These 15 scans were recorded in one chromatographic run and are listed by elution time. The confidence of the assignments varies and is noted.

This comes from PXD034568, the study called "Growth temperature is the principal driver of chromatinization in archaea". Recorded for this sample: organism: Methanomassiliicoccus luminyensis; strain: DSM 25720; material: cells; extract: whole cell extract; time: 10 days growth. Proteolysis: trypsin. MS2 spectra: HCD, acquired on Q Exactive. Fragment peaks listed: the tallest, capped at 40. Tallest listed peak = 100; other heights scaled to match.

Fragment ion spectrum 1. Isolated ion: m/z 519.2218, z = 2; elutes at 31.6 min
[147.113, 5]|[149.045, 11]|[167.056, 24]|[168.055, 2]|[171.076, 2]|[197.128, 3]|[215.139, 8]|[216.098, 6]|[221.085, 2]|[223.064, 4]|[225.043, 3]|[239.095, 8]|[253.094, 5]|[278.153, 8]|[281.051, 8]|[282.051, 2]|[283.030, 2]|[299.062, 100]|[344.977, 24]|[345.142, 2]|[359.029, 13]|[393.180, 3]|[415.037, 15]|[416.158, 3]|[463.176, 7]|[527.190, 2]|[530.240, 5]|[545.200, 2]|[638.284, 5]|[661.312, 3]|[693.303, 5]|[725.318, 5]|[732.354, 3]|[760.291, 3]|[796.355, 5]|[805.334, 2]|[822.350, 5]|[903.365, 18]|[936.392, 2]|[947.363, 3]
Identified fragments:
y1 147.113
b2 216.098
y2 278.153
b3 345.142
y3 393.180
y4 530.240
y5 693.303
b6 760.291
y6 822.350
y7 936.392
Shortlist: {"TNEYHDMK": "90%"}

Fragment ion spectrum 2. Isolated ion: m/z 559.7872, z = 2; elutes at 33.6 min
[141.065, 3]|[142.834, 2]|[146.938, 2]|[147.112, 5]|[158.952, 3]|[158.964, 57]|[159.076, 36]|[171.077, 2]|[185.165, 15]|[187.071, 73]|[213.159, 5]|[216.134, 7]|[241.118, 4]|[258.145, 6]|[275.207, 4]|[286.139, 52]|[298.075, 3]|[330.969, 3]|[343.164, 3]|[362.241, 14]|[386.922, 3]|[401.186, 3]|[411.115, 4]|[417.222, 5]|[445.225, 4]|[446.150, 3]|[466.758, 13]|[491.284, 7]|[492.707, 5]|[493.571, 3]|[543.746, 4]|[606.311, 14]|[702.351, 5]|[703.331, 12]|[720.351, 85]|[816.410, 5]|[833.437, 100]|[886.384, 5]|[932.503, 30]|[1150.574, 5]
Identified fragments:
y1 147.112
a2 159.076
internal VI-28 185.165
b2 187.071
internal VI 213.159
internal SK 216.134
a3 258.145
y2 275.207
b3 286.139
y3 362.241
y7^2 417.222
internal NEDS 446.150
y8^2 466.758
y5 606.311
y6-18 702.351
y6-17 703.331
y6 720.351
y7-17 816.410
y7 833.437
y8 932.503
Shortlist: {"DAVINEDSKK": "99%"}

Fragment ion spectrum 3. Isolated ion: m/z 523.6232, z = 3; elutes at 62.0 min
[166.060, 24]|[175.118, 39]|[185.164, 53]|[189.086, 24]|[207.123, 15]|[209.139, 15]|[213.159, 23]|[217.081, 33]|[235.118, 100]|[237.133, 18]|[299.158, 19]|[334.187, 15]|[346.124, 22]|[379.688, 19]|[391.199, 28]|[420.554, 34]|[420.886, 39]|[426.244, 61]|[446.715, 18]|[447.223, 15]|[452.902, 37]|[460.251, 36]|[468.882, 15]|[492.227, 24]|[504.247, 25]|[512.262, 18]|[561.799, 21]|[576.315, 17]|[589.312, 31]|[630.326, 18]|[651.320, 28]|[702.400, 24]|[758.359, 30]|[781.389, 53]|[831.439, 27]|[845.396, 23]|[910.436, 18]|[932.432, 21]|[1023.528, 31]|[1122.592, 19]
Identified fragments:
y1 175.118
a2 185.164
b2 213.159
y5^2 299.158
internal VPH 334.187
y7^2 391.199
y11^3 420.554
y11^3 isotope 420.886
y8-18^2 446.715
y12^3 452.902
y4 460.251
y9^2 512.262
y10^2 561.799
internal PHVIE 576.315
y11^2 630.326
y7 781.389
y8 910.436
y10 1122.592
Shortlist: {"IVPHVIEPSHGLDR": "99%"}

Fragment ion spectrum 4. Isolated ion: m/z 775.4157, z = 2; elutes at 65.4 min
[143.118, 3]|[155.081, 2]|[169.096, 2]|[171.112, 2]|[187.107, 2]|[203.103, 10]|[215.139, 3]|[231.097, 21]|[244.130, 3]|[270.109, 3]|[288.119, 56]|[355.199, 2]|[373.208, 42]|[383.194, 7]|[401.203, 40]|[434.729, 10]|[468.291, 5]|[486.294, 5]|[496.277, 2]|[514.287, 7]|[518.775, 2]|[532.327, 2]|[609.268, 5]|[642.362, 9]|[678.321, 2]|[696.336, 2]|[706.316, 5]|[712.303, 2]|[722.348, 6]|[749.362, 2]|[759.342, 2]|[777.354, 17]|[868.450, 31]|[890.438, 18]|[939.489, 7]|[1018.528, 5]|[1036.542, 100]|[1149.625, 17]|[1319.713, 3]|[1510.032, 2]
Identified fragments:
internal GI-28 143.118
internal PA 169.096
internal GI 171.112
a2 203.103
b2 231.097
b3-18 270.109
b3 288.119
a4 373.208
b4-18 383.194
b4 401.203
y8^2 434.729
y4 468.291
a5 486.294
b5-18 496.277
b5 514.287
y10^2 518.775
y6 642.362
y8 868.450
y9 939.489
y10-18 1018.528
y10 1036.542
y11 1149.625
Shortlist: {"TEGIIPAPESSHAIK": "99%"}

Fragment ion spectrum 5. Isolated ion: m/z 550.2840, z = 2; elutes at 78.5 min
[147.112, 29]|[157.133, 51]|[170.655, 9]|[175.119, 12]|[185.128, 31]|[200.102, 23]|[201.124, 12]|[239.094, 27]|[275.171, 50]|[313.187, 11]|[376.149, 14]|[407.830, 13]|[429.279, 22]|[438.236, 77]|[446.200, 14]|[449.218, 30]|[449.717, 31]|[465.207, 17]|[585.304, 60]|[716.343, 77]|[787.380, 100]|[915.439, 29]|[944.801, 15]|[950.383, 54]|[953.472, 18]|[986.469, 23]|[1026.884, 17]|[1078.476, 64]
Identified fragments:
y1 147.112
a2 157.133
b2 185.128
internal AQ 200.102
y2-17 201.124
y3 275.171
b3 313.187
y4 438.236
y5 585.304
y6 716.343
y7 787.380
y8 915.439
y9 986.469
Shortlist: {"LAQAMFYGAK": "99%"}

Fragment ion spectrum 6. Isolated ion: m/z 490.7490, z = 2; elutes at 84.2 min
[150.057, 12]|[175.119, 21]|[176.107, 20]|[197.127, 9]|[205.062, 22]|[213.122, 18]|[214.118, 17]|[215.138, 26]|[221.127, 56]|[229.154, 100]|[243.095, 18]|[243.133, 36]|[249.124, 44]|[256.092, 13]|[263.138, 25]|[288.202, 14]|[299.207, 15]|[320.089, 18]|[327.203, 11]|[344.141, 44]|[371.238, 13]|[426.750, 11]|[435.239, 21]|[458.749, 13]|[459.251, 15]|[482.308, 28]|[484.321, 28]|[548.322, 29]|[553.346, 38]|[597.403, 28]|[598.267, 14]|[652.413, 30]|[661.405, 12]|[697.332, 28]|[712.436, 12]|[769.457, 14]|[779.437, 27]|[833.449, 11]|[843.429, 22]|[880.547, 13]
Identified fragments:
y1 175.119
b2 205.062
b3-64 256.092
y2 288.202
b3 320.089
y3-64 371.238
y3 435.239
prec-64^2 458.749
prec-64^2 isotope 459.251
y4-64 484.321
y4 548.322
y5-64 597.403
y5 661.405
y6-64 712.436
y7-64 769.457
y7 833.449
Shortlist: {"M[+15.9949]GDILM[+15.9949]LR": "99%"}

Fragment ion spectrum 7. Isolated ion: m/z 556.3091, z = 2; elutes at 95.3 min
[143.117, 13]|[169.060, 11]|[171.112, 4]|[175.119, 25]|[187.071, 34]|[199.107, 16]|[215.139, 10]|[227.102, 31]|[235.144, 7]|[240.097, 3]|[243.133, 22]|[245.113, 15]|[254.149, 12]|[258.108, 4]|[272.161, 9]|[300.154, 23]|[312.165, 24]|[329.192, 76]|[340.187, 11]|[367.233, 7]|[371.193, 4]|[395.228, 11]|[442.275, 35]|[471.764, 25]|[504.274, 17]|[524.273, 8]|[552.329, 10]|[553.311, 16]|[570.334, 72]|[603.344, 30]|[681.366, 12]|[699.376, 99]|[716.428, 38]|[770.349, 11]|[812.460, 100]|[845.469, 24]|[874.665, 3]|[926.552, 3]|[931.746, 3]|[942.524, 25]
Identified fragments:
internal GI-28 143.117
b2-18 169.060
internal GI 171.112
y1 175.119
b2 187.071
internal LE-28 215.139
internal EQ-18 240.097
internal LE 243.133
internal EQ 258.108
a3 272.161
b3 300.154
y3-17 312.165
y3 329.192
internal LEQ 371.193
b4-18 395.228
y4 442.275
b5-18 524.273
y5-17 553.311
y5 570.334
y6-18 681.366
y6 699.376
y7 812.460
Shortlist: {"EGILEQLPGR": "99%"}

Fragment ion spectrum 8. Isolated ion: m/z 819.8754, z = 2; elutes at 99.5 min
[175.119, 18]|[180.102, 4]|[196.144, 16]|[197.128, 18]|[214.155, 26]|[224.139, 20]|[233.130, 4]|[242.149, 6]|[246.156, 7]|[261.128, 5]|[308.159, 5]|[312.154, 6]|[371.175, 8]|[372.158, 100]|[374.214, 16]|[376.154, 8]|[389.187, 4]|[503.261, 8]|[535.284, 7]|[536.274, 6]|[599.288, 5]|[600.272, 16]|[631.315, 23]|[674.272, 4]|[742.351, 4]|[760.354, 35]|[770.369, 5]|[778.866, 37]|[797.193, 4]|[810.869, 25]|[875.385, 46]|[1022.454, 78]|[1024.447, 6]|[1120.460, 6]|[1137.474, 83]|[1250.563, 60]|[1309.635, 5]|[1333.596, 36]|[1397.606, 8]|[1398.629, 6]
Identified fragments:
y1 175.119
a2 214.155
b2-18 224.139
b2 242.149
y2 246.156
y3 374.214
y4 503.261
y5 631.315
y6-18 742.351
y6 760.354
prec-18^2 810.869
y7 875.385
y11 1397.606
Shortlist: {"QLMLDYDEQEQAR": "99%"}

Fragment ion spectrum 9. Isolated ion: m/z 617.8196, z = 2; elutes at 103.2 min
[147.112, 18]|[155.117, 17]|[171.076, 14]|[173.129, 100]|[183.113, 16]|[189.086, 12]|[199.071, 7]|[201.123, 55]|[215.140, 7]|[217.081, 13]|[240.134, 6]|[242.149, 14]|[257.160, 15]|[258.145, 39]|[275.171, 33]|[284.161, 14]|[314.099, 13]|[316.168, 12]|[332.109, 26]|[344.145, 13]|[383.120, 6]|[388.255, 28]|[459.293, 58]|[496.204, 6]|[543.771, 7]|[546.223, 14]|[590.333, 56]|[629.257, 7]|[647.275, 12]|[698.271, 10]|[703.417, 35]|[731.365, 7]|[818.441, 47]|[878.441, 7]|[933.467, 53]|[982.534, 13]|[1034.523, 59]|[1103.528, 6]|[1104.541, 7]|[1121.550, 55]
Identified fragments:
y1 147.112
internal ST-18 171.076
a2 173.129
b2-18 183.113
internal ST 189.086
internal TD-18 199.071
b2 201.123
internal TD 217.081
internal LQ 242.149
y2-18 257.160
y2-17 258.145
y2 275.171
b3-18 284.161
internal TDD-18 314.099
internal LMA 316.168
internal TDD 332.109
internal DDL 344.145
y3 388.255
y4 459.293
y5 590.333
y6 703.417
y7 818.441
y8 933.467
y9 1034.523
y10 1121.550
Shortlist: {"LSTDDLMALQK": "99%"}

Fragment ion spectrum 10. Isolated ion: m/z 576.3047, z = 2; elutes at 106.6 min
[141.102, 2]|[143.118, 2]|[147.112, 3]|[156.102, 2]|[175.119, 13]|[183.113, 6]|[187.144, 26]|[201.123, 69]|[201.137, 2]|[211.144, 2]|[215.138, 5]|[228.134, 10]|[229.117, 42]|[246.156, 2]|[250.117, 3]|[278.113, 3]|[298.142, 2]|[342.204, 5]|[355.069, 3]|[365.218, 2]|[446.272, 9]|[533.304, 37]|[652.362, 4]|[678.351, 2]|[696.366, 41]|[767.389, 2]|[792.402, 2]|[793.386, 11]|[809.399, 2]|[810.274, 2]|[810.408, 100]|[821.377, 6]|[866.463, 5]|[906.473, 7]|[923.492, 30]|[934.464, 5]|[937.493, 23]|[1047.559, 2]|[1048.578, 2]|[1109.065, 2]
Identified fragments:
y1 175.119
a2 201.123
internal IN 228.134
b2 229.117
y2 246.156
internal NY-28 250.117
internal NY 278.113
b3 342.204
y4 446.272
y5 533.304
y6-18 678.351
y6 696.366
y7-18 792.402
y7 810.408
y8 923.492
Shortlist: {"DLINYSSLAR": "99%"}

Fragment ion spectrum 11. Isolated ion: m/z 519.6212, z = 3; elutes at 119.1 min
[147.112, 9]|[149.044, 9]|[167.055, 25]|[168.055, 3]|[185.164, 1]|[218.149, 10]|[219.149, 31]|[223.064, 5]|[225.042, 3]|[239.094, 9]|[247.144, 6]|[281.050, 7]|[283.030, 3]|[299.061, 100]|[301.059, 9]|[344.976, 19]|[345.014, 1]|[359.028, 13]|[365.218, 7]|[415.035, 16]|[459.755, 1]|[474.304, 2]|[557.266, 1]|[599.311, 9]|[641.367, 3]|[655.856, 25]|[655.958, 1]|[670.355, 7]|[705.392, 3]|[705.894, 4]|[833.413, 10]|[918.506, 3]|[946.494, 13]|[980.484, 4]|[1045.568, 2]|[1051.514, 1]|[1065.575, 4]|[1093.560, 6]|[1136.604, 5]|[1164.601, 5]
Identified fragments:
y1 147.112
y2 218.149
a2 219.149
b2 247.144
y3 365.218
y10^2 599.311
y5 641.367
y11^2 655.856
b11^2 670.355
y12^2 705.392
y12^2 isotope 705.894
Shortlist: {"FVIADRVDYLFAK": "99%"}

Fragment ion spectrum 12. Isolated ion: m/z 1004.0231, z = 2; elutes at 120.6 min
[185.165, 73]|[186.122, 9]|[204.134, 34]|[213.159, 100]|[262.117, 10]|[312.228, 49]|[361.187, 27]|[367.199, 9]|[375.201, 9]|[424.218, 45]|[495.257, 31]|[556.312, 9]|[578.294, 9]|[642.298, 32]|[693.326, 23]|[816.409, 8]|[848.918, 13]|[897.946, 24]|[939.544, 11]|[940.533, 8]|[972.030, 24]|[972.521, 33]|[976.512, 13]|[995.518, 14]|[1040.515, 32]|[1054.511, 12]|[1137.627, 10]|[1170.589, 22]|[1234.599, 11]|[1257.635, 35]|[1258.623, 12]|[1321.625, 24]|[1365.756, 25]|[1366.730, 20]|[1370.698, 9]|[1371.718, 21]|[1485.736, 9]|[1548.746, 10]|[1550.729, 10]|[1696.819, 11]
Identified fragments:
a2 185.165
b2 213.159
internal FN 262.117
b3 312.228
internal VFN 361.187
internal FNL 375.201
b5-17 556.312
y6 642.298
y17^2 897.946
prec-17^2 995.518
y10 1040.515
b11 1137.627
y12 1234.599
y13 1321.625
b13 1365.756
y15 1548.746
Shortlist: {"VIVFNLSGHGLLDMGGYSK": "90%"}

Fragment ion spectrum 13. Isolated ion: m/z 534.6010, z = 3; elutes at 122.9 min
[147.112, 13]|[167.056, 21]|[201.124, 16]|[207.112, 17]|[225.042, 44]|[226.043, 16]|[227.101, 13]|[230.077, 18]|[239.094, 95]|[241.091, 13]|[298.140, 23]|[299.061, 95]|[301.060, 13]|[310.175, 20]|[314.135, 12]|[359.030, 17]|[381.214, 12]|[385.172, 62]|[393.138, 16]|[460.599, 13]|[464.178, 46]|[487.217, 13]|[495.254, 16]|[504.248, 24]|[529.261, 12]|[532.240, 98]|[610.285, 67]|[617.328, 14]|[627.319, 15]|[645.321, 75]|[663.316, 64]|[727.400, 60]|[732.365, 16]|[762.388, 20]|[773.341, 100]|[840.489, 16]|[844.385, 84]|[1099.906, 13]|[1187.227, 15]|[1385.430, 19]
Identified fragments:
y1 147.112
internal PE 227.101
internal DN 230.077
internal PEA 298.140
y2 310.175
b3 314.135
y3 381.214
b4 385.172
internal YDN 393.138
internal AYDN 464.178
y4 495.254
a5 504.248
b5 532.240
y5 610.285
a6 617.328
b6-18 627.319
b6 645.321
y6 773.341
y7 844.385
Shortlist: {"SPEAFILAYDNAYK": "99%"}

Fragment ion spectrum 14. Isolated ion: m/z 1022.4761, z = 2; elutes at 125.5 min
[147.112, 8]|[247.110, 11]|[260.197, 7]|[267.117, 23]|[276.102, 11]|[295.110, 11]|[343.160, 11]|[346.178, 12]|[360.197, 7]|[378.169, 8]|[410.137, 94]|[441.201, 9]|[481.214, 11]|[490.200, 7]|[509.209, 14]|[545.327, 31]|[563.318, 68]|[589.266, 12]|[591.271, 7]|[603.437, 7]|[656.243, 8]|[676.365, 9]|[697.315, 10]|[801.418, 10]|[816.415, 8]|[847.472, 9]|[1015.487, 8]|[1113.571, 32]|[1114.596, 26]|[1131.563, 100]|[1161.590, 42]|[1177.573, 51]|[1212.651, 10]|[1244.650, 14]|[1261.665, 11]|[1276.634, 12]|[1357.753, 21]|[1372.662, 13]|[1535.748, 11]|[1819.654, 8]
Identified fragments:
y1 147.112
y2 260.197
a2 267.117
b2 295.110
b3 410.137
b4 509.209
y5 545.327
y11-64 1113.571
y11 1177.573
y12-64 1212.651
y12 1276.634
y14 1535.748
Shortlist: {"MYDVMQVGEEGLM[+15.9949]GEVIK": "45%", "MYDVM[+15.9949]QVGEEGLMGEVIK": "45%"}

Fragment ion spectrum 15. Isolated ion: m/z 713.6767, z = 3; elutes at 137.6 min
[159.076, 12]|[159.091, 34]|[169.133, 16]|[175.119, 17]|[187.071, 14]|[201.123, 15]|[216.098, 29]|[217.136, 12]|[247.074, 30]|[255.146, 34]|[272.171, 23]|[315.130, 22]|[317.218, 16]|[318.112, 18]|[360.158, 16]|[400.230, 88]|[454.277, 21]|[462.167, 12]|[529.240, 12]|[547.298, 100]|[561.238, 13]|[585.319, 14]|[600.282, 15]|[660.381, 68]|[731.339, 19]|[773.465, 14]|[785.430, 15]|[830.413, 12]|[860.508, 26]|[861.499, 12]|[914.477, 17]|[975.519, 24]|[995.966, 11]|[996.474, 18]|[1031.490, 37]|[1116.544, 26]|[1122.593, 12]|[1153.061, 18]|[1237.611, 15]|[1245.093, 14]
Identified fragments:
internal AS 159.076
Imm-W 159.091
y1 175.119
internal SL 201.123
internal SQ 216.098
y2-17 255.146
y2 272.171
y4 400.230
b5 529.240
y5 547.298
b6 600.282
y6 660.381
y7 773.465
y9 975.519
y10 1122.593
y11 1237.611
Shortlist: {"GDVWAASSQDFDSLLFGAPR": "99%"}